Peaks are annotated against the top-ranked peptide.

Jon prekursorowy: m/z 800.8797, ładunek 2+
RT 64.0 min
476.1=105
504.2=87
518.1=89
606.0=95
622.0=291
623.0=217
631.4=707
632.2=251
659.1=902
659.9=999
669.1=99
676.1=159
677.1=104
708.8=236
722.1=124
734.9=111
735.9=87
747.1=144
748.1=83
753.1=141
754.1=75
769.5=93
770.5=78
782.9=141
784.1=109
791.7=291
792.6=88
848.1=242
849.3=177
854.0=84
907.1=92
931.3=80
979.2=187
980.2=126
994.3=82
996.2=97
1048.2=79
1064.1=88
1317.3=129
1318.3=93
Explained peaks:
476.1	y4
676.1	y6 +AE
747.1	y7 +A
848.1	y8 +T
631.4	y12^2
622.0	b6
753.1	b7 +M
854.0	b8 +T
996.2	b10 +AA
659.1	y6-17
907.1	b9-18
979.2	y9 or b10-17
791.7	parent-18^2
748.1	y7 iso1
754.1	b7 iso1
ID: [-17.0265]-QDLPNAMTAAEITDK
Estimated confidence: 99%
PTMs: cyclisation to pyroglutamate on the N-terminus; Formula: C67H109N17O26S; Precursor mass error: -0.1 ppm; Intensity explained: 48%; Backbone bonds with an ion: 7 of 14; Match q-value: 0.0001; Observed mass: 1599.745 Da

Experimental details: Proteolysis was carried out with trypsin. Fragmentation type: CID. Fragments were measured at unit resolution, so match them within 0.5 m/z.